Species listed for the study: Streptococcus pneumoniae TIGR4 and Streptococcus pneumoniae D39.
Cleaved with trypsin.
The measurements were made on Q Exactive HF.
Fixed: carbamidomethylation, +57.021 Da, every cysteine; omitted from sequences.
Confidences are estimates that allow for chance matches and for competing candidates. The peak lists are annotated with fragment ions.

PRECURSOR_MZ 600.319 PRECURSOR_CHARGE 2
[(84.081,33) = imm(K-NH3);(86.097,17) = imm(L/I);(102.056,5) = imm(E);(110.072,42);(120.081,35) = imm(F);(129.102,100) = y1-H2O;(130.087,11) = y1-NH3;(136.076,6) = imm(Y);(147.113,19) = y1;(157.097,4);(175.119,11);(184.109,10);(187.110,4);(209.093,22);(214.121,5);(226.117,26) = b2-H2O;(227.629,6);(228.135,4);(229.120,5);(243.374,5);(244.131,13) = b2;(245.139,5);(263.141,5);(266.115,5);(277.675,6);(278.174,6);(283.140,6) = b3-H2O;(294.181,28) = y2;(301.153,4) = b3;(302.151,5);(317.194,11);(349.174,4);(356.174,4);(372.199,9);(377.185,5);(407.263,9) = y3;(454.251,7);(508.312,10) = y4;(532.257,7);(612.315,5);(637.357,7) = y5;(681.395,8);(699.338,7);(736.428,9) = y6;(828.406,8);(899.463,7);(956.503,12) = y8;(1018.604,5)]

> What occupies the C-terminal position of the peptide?
Lysine (K)

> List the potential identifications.
DKGYVETLFK
Probability correct: 99%

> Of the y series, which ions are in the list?
y1, y2, y3, y4, y5, y6 and y8.

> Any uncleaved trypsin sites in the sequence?
Missed sites: 1, after K2.